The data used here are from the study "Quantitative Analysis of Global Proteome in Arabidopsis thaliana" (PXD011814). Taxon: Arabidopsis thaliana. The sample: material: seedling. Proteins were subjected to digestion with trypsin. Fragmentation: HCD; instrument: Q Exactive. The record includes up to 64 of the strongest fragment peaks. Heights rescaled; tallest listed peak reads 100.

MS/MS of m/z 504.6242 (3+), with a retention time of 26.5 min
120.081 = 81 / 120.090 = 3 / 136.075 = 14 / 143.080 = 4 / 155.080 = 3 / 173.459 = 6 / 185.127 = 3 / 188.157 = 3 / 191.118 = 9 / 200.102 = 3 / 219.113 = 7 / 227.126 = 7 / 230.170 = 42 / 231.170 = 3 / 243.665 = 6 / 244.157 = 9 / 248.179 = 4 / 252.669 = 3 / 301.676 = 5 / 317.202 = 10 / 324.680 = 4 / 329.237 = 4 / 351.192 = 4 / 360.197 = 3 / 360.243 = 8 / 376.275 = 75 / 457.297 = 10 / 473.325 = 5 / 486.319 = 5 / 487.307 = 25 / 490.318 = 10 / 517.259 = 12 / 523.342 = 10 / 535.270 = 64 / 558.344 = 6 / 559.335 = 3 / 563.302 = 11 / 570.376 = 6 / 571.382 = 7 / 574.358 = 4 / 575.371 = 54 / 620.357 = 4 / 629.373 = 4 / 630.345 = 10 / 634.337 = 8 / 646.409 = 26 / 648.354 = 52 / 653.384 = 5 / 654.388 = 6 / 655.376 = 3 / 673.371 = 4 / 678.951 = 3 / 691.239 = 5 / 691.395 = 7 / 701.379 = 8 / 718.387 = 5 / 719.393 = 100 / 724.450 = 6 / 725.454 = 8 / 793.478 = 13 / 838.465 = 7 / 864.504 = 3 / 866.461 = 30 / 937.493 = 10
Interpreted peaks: 120.081 [imm F] | 143.080 [AA internal] | 185.127 [LA internal] | 191.118 [AF-CO internal] | 200.102 [AQ internal] | 219.113 [AF internal] | 230.170 [intact tag] | 231.170 [intact tag isotope] | 244.157 [y2-NH3++] | 252.669 [y2++] | 317.202 [b1] | 376.275 [y1] | 486.319 [y2-H2O] | 487.307 [y2-NH3] | 517.259 [b2-H2O] | 535.270 [b2] | 558.344 [y3-NH3] | 575.371 [y3] | 620.357 [a3] | 629.373 [y4-NH3] | 630.345 [b3-H2O] | 646.409 [y4] | 648.354 [b3] | 691.395 [a4] | 701.379 [b4-H2O] | 719.393 [b4] | 793.478 [y5] | 838.465 [a5] | 864.504 [y6] | 866.461 [b5] | 937.493 [b6]
Best hit: (+229.16)-SW(+31.99)LAFAAQK(+229.16), 0.90
Chemical formula: C65[13C]8H112N14[15N]2O18 | Mass error: -2.8 ppm | Explained intensity: 78% | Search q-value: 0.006 | Measured neutral mass: 1510.851 Da | Residues whose order the peaks leave open: none